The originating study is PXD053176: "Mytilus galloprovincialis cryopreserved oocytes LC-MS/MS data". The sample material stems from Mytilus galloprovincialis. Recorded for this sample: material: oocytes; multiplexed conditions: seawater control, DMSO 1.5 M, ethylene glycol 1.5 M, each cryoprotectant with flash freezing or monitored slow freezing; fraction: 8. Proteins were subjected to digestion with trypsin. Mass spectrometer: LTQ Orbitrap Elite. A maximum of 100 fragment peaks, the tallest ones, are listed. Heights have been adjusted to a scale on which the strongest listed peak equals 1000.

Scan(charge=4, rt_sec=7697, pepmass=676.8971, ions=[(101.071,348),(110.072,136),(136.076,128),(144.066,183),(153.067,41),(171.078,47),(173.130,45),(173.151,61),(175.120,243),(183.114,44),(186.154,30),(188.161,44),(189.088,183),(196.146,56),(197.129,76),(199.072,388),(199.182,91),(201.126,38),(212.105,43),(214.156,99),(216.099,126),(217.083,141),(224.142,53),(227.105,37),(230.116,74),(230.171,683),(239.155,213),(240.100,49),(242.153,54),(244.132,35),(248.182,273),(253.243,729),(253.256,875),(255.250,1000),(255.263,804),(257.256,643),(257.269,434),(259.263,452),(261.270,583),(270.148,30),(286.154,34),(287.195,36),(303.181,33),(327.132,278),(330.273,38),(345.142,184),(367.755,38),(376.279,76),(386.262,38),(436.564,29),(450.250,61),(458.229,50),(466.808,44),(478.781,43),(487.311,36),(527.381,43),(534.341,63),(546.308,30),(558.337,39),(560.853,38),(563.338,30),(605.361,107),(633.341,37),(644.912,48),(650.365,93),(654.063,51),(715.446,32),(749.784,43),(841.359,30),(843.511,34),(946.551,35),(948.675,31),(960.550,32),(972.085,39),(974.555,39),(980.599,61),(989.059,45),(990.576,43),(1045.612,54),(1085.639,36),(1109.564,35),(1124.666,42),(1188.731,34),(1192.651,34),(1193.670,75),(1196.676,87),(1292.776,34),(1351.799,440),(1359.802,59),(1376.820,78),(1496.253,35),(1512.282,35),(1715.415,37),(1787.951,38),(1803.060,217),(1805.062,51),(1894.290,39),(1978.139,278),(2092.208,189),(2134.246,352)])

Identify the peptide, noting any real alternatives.
DTQLISSPEK(+229.16)QQLK(+229.16)SIFQR, 0.99

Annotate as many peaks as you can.
m/z 101.071: immonium Q
m/z 175.120: y1
m/z 189.088: a2
m/z 199.072: b2-H2O
m/z 217.083: b2
m/z 230.171: intact tag
m/z 286.154: y2-NH3
m/z 303.181: y2
m/z 327.132: b3-H2O
m/z 345.142: b3
m/z 450.250: y3
m/z 458.229: b4
m/z 546.308: y4-NH3
m/z 560.853: y7++
m/z 563.338: y4
m/z 633.341: y5-NH3
m/z 650.365: y5
m/z 654.063: y12+++
m/z 749.784: y15+++
m/z 972.085: y12-NH3++
m/z 980.599: y12++
m/z 1359.802: y9-NH3
m/z 1376.820: y9
m/z 2134.246: y14

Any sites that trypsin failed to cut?
No cut occurred after K10 and K14, so the count is 2.

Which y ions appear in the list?
y1, y2, y3, y4, y5, y7, y9, y12, y14 and y15.

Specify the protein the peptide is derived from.
Vitellogenin (MGAL_10B083961, A0A8B6F3S5), residues 1846 to 1864.

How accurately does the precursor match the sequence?
With a calculated m/z of 676.8904, the error comes to +9.9 ppm.